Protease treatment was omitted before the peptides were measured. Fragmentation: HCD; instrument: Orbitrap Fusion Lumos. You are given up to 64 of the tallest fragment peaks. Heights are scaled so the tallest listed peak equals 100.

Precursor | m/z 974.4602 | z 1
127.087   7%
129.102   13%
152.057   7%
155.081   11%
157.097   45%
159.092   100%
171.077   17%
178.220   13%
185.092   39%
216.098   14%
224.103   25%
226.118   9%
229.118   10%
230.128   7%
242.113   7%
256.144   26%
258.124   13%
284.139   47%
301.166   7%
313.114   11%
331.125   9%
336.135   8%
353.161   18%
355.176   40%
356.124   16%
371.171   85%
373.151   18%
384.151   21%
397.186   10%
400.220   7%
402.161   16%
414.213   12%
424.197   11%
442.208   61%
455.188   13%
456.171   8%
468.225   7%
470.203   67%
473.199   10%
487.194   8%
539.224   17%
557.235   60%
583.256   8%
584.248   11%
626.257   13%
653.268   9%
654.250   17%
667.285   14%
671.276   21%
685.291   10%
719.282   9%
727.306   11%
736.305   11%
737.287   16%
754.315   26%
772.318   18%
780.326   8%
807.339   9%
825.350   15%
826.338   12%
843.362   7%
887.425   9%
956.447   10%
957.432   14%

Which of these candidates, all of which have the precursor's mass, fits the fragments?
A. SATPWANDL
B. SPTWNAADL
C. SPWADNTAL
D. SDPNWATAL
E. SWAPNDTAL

C.

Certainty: confident, 99%
Peaks accounted for:
887.425  y8
185.092  b2
371.171  b3
442.208  b4
557.235  b5
671.276  b6
772.318  b7
843.362  b8
400.220  y4-H2O
424.197  b4-H2O
539.224  b5-H2O
653.268  b6-H2O
654.250  b6-NH3
754.315  b7-H2O
825.350  b8-H2O
826.338  b8-NH3
157.097  a2
414.213  a4
956.447  precursor-H2O
957.432  precursor-NH3
216.098  internal-NT
230.128  internal-WA-CO
256.144  internal-PW-CO
258.124  internal-WA
284.139  internal-PW
313.114  internal-DNT-H2O
331.125  internal-DNT
355.176  internal-PWA
373.151  internal-WAD
402.161  internal-ADNT
470.203  internal-PWAD
487.194  internal-WADN
584.248  internal-PWADN
685.291  internal-PWADNT
159.092  imm(W)